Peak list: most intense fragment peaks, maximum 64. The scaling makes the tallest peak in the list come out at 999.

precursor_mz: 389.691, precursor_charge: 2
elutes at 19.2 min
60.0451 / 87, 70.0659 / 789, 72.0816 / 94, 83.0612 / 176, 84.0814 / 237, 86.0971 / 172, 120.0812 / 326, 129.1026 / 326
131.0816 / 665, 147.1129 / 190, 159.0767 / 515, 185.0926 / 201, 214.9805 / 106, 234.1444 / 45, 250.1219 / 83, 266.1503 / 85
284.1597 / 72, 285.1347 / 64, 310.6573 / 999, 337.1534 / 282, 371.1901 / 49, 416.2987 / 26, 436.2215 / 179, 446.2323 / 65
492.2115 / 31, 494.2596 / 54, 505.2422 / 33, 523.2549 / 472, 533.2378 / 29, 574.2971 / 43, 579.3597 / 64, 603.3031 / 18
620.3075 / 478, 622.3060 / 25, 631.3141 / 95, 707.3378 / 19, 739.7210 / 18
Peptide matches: {"ASPSVSCK": "99%"}
Chemical formula: C31H55N9O12S
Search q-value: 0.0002
Residues whose order the peaks leave open: none
Peak annotations:
60.0451 / 87 (imm S), 70.0659 / 789 (imm P), 72.0816 / 94 (imm V), 83.0612 / 176 (unknown), 84.0814 / 237 (imm K-NH3), 86.0971 / 172 (unknown), 120.0812 / 326 (unknown), 129.1026 / 326 (y1-H2O)
131.0816 / 665 (a2), 147.1129 / 190 (y1), 159.0767 / 515 (b2), 185.0926 / 201 (internal SP), 214.9805 / 106 (unknown), 234.1444 / 45 (unknown), 250.1219 / 83 (y2), 266.1503 / 85 (internal PSV-H2O)
284.1597 / 72 (internal PSV), 285.1347 / 64 (unknown), 310.6573 / 999 (y6(2+)), 337.1534 / 282 (y3), 371.1901 / 49 (internal SPSV), 416.2987 / 26 (unknown), 436.2215 / 179 (y4), 446.2323 / 65 (unknown)
492.2115 / 31 (unknown), 494.2596 / 54 (unknown), 505.2422 / 33 (y5-H2O), 523.2549 / 472 (y5), 533.2378 / 29 (unknown), 574.2971 / 43 (unknown), 579.3597 / 64 (unknown), 603.3031 / 18 (unknown)
620.3075 / 478 (y6), 622.3060 / 25 (unknown), 631.3141 / 95 (unknown), 707.3378 / 19 (y7), 739.7210 / 18 (unknown)

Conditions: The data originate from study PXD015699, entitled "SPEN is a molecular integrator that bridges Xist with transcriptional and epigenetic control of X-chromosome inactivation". Sample source (organism): Mus musculus. Sample conditions: material: nuclear extract; extract: GFP-trap immunoprecipitate. The protease here was trypsin. Instrument: Q Exactive HF-X; fragmentation: HCD.